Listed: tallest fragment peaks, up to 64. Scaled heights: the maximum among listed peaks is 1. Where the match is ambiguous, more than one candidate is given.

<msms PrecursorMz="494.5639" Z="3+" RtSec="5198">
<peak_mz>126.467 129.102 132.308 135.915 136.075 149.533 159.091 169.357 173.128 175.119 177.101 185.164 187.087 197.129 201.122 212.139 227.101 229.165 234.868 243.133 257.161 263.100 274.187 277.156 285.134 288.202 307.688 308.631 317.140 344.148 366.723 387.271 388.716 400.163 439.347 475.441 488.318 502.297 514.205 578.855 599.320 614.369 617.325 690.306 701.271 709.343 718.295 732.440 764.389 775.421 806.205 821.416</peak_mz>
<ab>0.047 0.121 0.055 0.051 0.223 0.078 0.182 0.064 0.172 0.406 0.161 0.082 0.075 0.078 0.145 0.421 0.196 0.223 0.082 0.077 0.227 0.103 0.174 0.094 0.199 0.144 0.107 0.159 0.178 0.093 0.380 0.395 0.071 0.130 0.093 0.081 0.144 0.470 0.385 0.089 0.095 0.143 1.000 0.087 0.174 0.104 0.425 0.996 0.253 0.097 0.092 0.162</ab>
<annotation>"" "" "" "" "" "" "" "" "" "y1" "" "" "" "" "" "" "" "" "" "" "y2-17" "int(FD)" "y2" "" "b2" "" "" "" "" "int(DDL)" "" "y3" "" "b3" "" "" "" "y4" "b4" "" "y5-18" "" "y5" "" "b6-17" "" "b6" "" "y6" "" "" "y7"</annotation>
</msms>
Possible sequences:
- FHDNFGFDDLVR: very strong
Modified residues: none
Precursor mass error: -2.5 ppm
Matched intensity: 46%
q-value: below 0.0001
Protein: HCLS1-associated protein X-1 (HAX1, O00165)
Taxon: Homo sapiens
Neutral mass: 1480.670 Da
Residues whose order the peaks leave open: F1-H2

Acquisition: organism=Homo sapiens. RPE pellets freeze/thawed, differential centrifugation to organelle-enriched fraction; surfactant cocktail extraction, precipitation, on-pellet tryptic digestion; nano-LC (65 cm C18, 180 min) Orbitrap Fusion Lumos DDA, HCD, 240k MS1 (IonStar label-free). Recorded for this sample: material: retinal pigment epithelium, organelle-enriched fraction; clinical group: no AMD (Minnesota Grading System stage 1). Proteins were cut into peptides with trypsin. Note that the instrument was Orbitrap Fusion Lumos.